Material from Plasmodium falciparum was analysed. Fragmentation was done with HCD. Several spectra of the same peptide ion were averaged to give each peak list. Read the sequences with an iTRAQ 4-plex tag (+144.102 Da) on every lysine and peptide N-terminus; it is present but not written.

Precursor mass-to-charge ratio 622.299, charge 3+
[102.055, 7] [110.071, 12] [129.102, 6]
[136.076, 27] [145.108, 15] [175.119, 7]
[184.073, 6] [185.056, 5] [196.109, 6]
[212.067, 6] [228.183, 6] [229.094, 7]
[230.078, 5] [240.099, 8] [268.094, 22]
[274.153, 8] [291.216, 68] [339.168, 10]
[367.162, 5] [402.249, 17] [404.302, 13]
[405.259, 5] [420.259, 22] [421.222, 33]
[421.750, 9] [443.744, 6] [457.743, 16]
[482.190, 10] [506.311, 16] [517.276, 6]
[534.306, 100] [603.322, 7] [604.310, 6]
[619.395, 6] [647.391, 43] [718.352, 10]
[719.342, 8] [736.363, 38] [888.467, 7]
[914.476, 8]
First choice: EFIITS(+79.97)DVDSNEK (prob. 0.75); alternatively EFIIT(+79.97)SDVDSNEK (prob. 0.20)
Peak assignments for the leading candidate: 534.306 b3; 291.216 y1; 647.391 b4; 736.363 y5; 421.222 b2; 420.259 y2; 402.249 y2-H2O; 506.311 a3; 145.108 intact tag; 718.352 y5-H2O; 719.342 y5-NH3; 274.153 b1; 603.322 y4-H2O; 102.055 immonium E; 604.310 y4-NH3; 517.276 y3-NH3; 619.395 a4